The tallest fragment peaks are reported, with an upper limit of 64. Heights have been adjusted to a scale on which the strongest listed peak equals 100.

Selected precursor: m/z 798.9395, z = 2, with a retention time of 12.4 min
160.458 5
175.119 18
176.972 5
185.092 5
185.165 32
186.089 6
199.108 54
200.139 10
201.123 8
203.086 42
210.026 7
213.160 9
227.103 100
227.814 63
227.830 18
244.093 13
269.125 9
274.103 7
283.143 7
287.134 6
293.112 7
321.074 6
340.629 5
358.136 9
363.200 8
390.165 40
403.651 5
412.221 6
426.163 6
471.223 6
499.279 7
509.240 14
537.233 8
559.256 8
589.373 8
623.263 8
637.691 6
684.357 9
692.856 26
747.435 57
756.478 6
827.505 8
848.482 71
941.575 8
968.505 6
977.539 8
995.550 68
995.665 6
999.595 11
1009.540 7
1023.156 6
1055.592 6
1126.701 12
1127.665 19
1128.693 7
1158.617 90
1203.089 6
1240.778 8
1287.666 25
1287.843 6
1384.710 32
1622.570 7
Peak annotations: 175.119 -> y1; 185.165 -> a2; 199.108 -> int(PE-CO); 213.160 -> b2; 227.103 -> int(PE); 293.112 -> int(EY); 363.200 -> y3; 390.165 -> int(PEY); 537.233 -> int(PEYF); 589.373 -> y5; 692.856 -> y12^2; 747.435 -> y7; 848.482 -> y8; 977.539 -> y9-H2O; 995.550 -> y9; 1158.617 -> y10; 1287.666 -> y11; 1384.710 -> y12
Peptide: LVPEYFTGTLLTSR
Confidence: high
Molecular formula: C74H117N17O22
Calculated mass: 1595.8559 Da
Mass error: +5.3 ppm
Measured neutral mass: 1595.864 Da
Stretches of unproven order: L1-V2, G8-T9, T12-S13

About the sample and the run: For digestion, trypsin was used. Acquired on Orbitrap Exploris 240.